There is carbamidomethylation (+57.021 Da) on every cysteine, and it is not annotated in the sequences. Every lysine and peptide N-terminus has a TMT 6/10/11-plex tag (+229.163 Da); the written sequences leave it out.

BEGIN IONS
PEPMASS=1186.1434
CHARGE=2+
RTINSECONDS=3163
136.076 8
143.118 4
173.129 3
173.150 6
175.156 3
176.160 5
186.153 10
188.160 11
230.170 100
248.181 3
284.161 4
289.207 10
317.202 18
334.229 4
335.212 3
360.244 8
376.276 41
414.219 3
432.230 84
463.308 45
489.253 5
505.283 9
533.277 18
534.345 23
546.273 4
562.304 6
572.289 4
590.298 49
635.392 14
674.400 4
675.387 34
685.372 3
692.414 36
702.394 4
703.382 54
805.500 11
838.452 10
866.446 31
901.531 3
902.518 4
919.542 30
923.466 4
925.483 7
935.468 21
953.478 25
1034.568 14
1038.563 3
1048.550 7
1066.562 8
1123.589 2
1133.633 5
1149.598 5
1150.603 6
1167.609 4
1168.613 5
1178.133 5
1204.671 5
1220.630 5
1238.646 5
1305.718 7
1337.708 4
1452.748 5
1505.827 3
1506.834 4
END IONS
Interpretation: SDTGLYSITAVN[Deamidated]NLGTASK (prob. 0.99)
Molecular formula: C97[13C]8H173N23[15N]2O36
Precursor error: +1.6 ppm
Protein: Titin (Ttn, A2ASS6)
Position in protein: 17978-17996
Residues whose order the peaks leave open: none
Peak assignments:
230.17: intact tag
432.23: b2
703.38: b5
590.30: b4
463.31: y2
376.28: y1
692.41: y5
675.39: y5-NH3
866.45: b6
919.54: y7
953.48: b7
534.35: y3
935.47: b7-H2O
533.28: b3
317.20: b1
1034.57: y8
635.39: y4
805.50: y6
289.21: a1
838.45: a6
505.28: a3
1066.56: b8
136.08: immonium Y
1305.72: y11
925.48: a7
1048.55: b8-H2O
1150.60: b9-H2O iso1
562.30: a4
1220.63: b10-H2O
1133.63: y9
1452.75: b12
1238.65: b10
1168.61: b9 iso1
1204.67: y10
1149.60: b9-H2O
572.29: b4-H2O
1167.61: b9
902.52: y7-NH3
1506.83: y13 iso1
674.40: y5-H2O
1337.71: b11
685.37: b5-H2O
1505.83: y13
414.22: b2-H2O
1038.56: a8
901.53: y7-H2O

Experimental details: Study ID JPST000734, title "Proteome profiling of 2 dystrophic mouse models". Sample species: Mus musculus. The sample: strain: C57BL/6 background; material: tibialis anterior muscle; health: mixed: healthy and Duchenne muscular dystrophy models; time: 80 weeks of age; multiplexed genotypes: wild type, mdx, mdx52 (3 mice each); fraction: IEF fraction 21. The digesting enzyme was trypsin. The fragmentation method was HCD, and the measurements were made on Q Exactive.